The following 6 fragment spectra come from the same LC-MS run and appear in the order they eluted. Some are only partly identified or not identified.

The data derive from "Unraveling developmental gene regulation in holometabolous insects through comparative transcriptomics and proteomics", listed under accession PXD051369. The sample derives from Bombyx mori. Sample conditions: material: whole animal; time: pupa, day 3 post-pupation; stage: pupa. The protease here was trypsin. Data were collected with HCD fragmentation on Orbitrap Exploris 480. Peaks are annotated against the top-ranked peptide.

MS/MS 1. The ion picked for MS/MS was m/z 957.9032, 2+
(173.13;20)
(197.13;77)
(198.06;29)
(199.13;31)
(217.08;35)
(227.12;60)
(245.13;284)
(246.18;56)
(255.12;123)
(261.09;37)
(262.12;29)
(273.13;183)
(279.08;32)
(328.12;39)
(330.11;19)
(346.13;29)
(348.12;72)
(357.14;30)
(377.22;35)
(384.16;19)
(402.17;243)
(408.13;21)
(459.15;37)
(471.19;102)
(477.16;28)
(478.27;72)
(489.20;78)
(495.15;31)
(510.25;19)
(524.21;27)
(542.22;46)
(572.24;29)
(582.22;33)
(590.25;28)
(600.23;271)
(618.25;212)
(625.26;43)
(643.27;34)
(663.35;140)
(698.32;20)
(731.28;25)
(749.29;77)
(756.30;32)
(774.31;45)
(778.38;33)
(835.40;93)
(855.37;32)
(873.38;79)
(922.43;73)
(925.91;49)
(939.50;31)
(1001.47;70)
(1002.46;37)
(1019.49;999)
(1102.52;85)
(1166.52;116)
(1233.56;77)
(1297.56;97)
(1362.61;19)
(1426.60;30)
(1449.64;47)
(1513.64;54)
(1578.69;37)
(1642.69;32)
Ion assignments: 246.18 y2 +VK; 377.22 y3 +M; 478.27 y4 +T; 663.35 y6 +GQ; 778.38 y7 +D; 835.40 y8 +G; 922.43 y9 +S; 1019.49 y10 +P; 1166.52 y11 +M[+15.9949]; 1297.56 y12 +M; 1426.60 y13 +E; 1513.64 y14 +S; 1642.69 y15 +E; 273.13 b2 +[+42.0106]-VM; 402.17 b3 +E; 489.20 b4 +S; 618.25 b5 +E; 749.29 b6 +M; 1001.47 y10-H2O; 1002.46 y10-NH3; 1102.52 y11-CH4SO; 1233.56 y12-CH4SO; 1362.61 y13-CH4SO; 1449.64 y14-CH4SO; 1578.69 y15-CH4SO; 255.12 b2-H2O; 384.16 b3-H2O; 471.19 b4-H2O; 600.23 b5-H2O; 731.28 b6-H2O; 245.13 a2; 590.25 a5; 925.91 p-CH4SO++; 217.08 int ES; 261.09 int ME; 279.08 int MM[+15.9949]; 328.12 int ESE-H2O; 330.11 int MES-H2O; 346.13 int ESE; 348.12 int MES; 357.14 int PSGD; 408.13 int EMM[+15.9949]; 542.22 int PSGDGQ
Plausible peptides: {"[+42.0106]-VMESEMM[+15.9949]PSGDGQTMVK": "fairly high, 85%", "anything else": "very low, 15%"}
Share of listed intensity explained: 85%

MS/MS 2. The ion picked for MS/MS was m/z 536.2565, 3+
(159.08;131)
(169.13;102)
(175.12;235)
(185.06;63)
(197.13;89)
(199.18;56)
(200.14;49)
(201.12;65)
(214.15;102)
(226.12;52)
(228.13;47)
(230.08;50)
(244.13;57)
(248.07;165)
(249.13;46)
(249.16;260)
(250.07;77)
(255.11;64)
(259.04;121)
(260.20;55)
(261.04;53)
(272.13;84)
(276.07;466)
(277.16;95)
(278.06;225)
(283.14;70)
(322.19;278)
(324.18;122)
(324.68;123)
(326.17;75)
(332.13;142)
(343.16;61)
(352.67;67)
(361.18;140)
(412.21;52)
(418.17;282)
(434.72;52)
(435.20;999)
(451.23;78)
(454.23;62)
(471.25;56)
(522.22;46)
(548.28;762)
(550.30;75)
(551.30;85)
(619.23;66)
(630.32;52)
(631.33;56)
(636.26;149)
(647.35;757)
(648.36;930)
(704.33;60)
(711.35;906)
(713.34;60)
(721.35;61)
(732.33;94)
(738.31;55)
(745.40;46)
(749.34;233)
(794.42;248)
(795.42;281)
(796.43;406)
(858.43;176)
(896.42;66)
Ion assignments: 175.12 y1 +R; 272.13 y2 +N[-17.0265]; 435.20 y3 +Y; 548.28 y4 +I; 711.35 y5 +Y; 858.43 y6 +F; 522.22 b4; 636.26 b5 +N; 749.34 b6 +L; 896.42 b7 +F; 255.11 y2-NH3; 418.17 y3-NH3; 713.34 y11-H2O++; 619.23 b5-NH3; 732.33 b6-NH3; 343.16 int DNL
Plausible peptides: {"YDKDNLFYIYN[-17.0265]R": "medium, 75%", "anything else": "very low, 25%"}

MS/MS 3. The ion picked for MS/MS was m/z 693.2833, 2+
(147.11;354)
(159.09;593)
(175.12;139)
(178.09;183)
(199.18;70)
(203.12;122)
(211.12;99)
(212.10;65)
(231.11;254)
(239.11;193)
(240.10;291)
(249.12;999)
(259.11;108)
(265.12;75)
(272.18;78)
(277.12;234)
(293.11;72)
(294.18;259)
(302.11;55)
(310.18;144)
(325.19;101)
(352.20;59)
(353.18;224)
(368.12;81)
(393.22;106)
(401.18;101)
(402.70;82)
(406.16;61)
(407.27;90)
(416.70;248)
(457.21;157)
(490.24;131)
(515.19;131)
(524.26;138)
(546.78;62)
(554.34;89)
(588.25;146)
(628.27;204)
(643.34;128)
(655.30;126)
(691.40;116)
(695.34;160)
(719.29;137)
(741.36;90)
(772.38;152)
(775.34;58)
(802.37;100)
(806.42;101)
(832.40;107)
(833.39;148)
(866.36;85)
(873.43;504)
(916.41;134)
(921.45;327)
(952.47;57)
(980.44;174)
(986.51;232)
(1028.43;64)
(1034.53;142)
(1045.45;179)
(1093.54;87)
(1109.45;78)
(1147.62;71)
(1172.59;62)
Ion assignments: 147.11 y1 +K; 310.18 y2 +Y; 457.21 y3 +M[+15.9949]; 588.25 y4 +M; 719.29 y5 +M; 866.36 y6 +F; 1109.45 y8 +EN; 277.12 b2 +[+42.0106]-AY; 406.16 b3 +E; 393.22 y3-CH4SO; 655.30 y5-CH4SO; 802.37 y6-CH4SO; 916.41 y7-CH4SO; 1045.45 y8-CH4SO; 259.11 b2-H2O; 249.12 a2
Plausible peptides: {"[+42.0106]-AYENFMMM[+15.9949]YK": "medium, 80%", "anything else": "very low, 20%"}

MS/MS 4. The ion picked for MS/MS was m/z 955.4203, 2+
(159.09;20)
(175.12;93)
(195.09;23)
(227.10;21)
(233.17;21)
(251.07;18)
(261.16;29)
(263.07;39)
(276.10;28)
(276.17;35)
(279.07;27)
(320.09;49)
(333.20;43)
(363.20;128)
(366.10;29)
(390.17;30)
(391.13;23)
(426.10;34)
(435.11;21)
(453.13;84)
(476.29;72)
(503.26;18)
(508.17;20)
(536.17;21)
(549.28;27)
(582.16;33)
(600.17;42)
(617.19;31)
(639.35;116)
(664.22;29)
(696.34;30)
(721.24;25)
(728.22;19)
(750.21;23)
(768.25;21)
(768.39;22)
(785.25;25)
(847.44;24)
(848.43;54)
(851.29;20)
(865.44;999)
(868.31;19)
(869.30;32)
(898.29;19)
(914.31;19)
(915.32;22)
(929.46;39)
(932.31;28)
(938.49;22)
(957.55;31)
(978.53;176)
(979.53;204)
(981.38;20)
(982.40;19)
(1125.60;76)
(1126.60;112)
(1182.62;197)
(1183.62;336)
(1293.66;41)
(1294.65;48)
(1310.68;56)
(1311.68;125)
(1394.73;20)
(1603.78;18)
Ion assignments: 175.12 y1 +R; 276.17 y2 +T; 363.20 y3 +S; 476.29 y4 +L; 639.35 y5 +Y; 768.39 y6 +E; 865.44 y7 +P; 978.53 y8 +I; 1125.60 y9 +F; 1182.62 y10 +G; 1310.68 y11 +Q; 453.13 b4; 600.17 b5 +M[+15.9949]; 728.22 b6 +Q; 785.25 b7 +G; 932.31 b8 +F; 1293.66 y11-NH3; 320.09 b3-H2O; 435.11 b4-H2O; 536.17 b5-CH4SO; 582.16 b5-H2O; 721.24 b7-CH4SO; 914.31 b8-H2O; 227.10 int PE; 233.17 int FI-CO; 251.07 int SM[+31.9898]; 261.16 int FI; 263.07 int DM[+15.9949]; 276.10 int M[+15.9949]Q; 279.07 int M[+31.9898]D; 366.10 int SM[+31.9898]D; 390.17 int PEY; 391.13 int DM[+15.9949]Q; 426.10 int M[+31.9898]DM[+15.9949]; 503.26 int IPEY; 979.53 y8 13C; 1294.65 y11-NH3 13C
Plausible peptides: {"SSM[+31.9898]DM[+15.9949]QGFIPEYLSTR": "fairly high, 85%", "anything else": "very low, 15%"}
Share of listed intensity explained: 71%

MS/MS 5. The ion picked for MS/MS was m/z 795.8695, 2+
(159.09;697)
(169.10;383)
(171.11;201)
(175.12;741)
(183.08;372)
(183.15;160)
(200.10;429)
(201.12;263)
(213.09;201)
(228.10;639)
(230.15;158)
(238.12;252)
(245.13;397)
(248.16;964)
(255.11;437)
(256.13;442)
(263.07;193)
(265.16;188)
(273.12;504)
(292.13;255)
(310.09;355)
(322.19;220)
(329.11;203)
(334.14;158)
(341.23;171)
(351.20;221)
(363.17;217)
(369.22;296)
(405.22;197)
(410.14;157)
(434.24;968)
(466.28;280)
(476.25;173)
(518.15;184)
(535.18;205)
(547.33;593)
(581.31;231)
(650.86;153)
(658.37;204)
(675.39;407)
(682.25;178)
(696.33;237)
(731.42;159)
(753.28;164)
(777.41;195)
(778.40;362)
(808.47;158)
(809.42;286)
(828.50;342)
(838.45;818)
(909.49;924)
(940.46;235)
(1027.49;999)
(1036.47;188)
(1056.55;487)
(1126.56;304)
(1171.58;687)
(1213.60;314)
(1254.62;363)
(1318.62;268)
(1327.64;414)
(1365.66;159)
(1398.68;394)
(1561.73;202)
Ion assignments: 248.16 y2 +TK; 434.24 y3 +W; 547.33 y4 +L; 675.39 y5 +Q; 838.45 y6 +Y; 909.49 y7 +A; 1056.55 y8 +F; 1171.58 y9 +D; 1318.62 y10 +M[+15.9949]; 273.12 b2 +[+57.0215]-NT; 535.18 b4 +M[+15.9949]D; 230.15 y2-H2O; 1254.62 y10-CH4SO; 255.11 b2-H2O; 518.15 b4-NH3; 245.13 a2; 263.07 int M[+15.9949]D; 292.13 int YQ; 334.14 int DFA; 363.17 int AYQ; 405.22 int YQL; 476.25 int AYQL; 159.09 imm. W
Plausible peptides: {"[+57.0215]-NTM[+15.9949]DFAYQLWTK": "medium, 65%", "anything else": "very low, 35%"}

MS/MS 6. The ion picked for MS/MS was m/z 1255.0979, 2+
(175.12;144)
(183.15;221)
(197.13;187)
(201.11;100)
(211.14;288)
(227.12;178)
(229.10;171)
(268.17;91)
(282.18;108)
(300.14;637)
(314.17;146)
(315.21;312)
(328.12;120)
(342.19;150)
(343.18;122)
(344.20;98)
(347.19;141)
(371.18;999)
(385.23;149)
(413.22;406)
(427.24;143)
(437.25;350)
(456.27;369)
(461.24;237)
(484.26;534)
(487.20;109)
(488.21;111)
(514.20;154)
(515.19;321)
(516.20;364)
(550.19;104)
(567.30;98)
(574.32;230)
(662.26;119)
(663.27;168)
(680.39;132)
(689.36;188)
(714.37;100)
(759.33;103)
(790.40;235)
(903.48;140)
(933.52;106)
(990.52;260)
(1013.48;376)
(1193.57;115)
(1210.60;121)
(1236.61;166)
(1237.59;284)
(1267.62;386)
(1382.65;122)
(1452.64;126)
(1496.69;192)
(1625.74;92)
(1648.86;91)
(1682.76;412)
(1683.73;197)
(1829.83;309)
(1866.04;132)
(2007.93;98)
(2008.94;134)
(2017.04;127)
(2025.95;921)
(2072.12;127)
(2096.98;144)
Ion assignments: 347.19 y3 +AEK; 461.24 y4 +N; 574.32 y5 +L; 689.36 y6 +D; 790.40 y7 +T; 903.48 y8 +L; 990.52 y9 +S; 1210.60 y11 +GY; 1267.62 y12 +G; 1382.65 y13 +N[+0.9840]; 1496.69 y14 +N; 1625.74 y15 +E; 1682.76 y16 +G; 1829.83 y17 +F; 2025.95 y19 +PV; 1013.48 y19++; 2096.98 y20 +A; 211.14 b2 +IP; 342.19 b3 +M; 413.22 b4 +A; 484.26 b5 +A; 680.39 b7 +PV; 1193.57 y11-NH3; 2007.93 y19-H2O; 2008.94 y19-NH3; 183.15 a2; 385.23 a4; 456.27 a5; 197.13 int PV; 201.11 int PM-CO; 229.10 int PM; 268.17 int APV; 300.14 int PMA; 344.20 int PVF; 371.18 int PMAA; 567.30 int PMAAPV
Plausible peptides: {"IPMAAPVFGENN[+0.9840]GGYSLTDLNAEK": "high, 98%"}
Share of listed intensity explained: 67%